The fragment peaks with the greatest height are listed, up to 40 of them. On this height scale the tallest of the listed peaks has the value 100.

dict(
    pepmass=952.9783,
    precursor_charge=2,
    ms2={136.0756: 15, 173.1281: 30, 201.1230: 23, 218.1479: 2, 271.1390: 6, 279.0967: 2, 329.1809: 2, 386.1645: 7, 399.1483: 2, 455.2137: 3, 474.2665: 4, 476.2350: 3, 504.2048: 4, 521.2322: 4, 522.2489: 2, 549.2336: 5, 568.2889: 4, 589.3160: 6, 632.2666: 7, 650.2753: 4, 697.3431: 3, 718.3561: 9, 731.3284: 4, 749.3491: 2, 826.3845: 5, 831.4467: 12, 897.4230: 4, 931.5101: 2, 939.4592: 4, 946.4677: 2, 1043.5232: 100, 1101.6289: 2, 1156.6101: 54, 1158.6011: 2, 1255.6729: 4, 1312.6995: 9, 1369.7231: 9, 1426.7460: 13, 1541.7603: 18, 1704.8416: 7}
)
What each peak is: y2 (218.1479); y4 (476.2350); y5 (589.3160); y6 (718.3561); y7 (831.4467); y8 (946.4677); y9 (1043.5232); y10 (1156.6101); y11 (1255.6729); y12 (1312.6995); y13 (1369.7231); y14 (1426.7460); y15 (1541.7603); y16 (1704.8416); b2 (201.1230); b7 (650.2753); b8 (749.3491); y3-H2O (329.1809); b7-H2O (632.2666); b8-H2O (731.3284); a2 (173.1281); internal-GGGV (271.1390); internal-YD (279.0967); internal-PDIE (455.2137); internal-PDIELE (697.3431); Y immonium (136.0756)
Peptide: TVYDGGGVLPDIELEEAK
ID confidence: 0.99
Modified residues: none
Molecular formula: C84H133N19O31
Calculated monoisotopic mass: 1903.9415 Da
Precursor error: +0.3 ppm
Cleavages seen: 14 of 17
Species: Flavobacterium johnsoniae
Residues whose order the peaks leave open: T1-V2, A17-K18

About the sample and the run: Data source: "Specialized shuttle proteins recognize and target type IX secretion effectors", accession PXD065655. The analysed material came from Flavobacterium johnsoniae. Recorded for this sample: strain: CJ1827 (streptomycin-resistant derivative of ATCC 17061); material: cell lysate; medium: Casitone Yeast Extract (CYE); extract: anti-GFP co-immunoprecipitation after DSSO cross-linking. Peptides were produced with trypsin as the protease. Which instrument? Q Exactive Plus. The peak lists were processed by MaxQuant, which moves fragments of known charge to their 1+ m/z.